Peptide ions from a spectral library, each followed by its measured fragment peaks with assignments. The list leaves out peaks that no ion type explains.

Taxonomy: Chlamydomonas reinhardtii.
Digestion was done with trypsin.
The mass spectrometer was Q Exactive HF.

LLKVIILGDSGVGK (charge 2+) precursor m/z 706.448
129.102 26 y1-H2O
130.086 5 y1-NH3
147.113 4 y1
186.125 3 y2-H2O
187.109 3 y2-NH3
199.180 8 a2
204.134 5 y2
227.177 5 b2
447.257 16 y5
454.340 24 b4
529.315 100 y11 2+
619.302 24 y7
732.383 60 y8
845.473 72 y9
958.552 79 y10
Estimated probability: 0.99

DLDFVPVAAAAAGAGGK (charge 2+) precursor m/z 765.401
120.081 3 imm. F
129.102 2 y1-H2O
201.123 5 a2
229.118 6 b2
235.109 2 internal DF-CO
263.102 2 internal DF
268.166 2 internal PVA
339.205 2 internal PVAA
344.146 38 b3
389.214 2 y5
410.239 2 internal PVAAA
460.254 4 y6
481.277 6 internal PVAAAA
491.214 8 b4
531.286 3 y7
602.323 6 y8
673.365 10 y9
744.398 10 y10
940.520 100 y12
Estimated probability: 0.99